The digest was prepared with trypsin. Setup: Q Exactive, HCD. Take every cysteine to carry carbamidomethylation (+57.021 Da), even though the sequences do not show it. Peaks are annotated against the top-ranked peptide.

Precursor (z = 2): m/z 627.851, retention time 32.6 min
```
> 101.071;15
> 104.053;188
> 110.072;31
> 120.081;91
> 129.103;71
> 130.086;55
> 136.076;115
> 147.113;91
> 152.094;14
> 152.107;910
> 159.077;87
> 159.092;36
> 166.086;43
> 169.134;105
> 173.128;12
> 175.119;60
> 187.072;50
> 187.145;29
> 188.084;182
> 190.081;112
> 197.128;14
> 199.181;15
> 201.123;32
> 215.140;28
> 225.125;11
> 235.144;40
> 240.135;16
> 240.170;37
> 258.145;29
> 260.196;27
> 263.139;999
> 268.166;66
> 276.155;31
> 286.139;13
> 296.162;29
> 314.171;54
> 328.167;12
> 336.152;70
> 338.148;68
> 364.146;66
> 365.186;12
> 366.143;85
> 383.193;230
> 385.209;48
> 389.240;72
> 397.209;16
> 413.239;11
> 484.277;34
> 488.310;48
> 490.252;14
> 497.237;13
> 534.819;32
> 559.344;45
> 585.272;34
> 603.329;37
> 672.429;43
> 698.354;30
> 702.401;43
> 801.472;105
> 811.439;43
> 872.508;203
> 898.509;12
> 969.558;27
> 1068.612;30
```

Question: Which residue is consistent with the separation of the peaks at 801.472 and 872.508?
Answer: The match is alanine (A): gap 71.036, residue mass 71.037.

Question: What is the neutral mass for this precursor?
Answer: Take the m/z, subtract 1.00728, multiply what remains by 2, and you get 1253.687 Da.

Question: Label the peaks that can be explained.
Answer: y1 +K (147.113) | y2 +E (276.155) | y3 +L (389.240) | y4 +V (488.310) | y5 +A (559.344) | y6 +L (672.429) | y7 +E (801.472) | y8 +A (872.508) | y9^2 +K[Crotonyl] (534.819) | b2 +DA (187.072) | b3 +K[Crotonyl] (383.193) | y1-H2O (129.103) | y1-NH3 (130.086) | y2-H2O (258.145) | b3-H2O (365.186) | a2 (159.077) | AEL-H2O internal (296.162) | AEL internal (314.171) | AELA internal (385.209) | K[Crotonyl]AE internal (397.209) | ELAV internal (413.239)

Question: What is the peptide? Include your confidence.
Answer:
#1 DAK[Crotonyl]AELAVLEK - very high, 99%

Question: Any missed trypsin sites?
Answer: Zero missed sites.

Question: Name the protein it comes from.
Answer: Ribosome-binding ATPase YchF (ychF, P0ABU3), residues 157 to 167.

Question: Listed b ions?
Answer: b2 and b3.

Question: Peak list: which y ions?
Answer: y1, y2, y3, y4, y5, y6, y7, y8 and y9.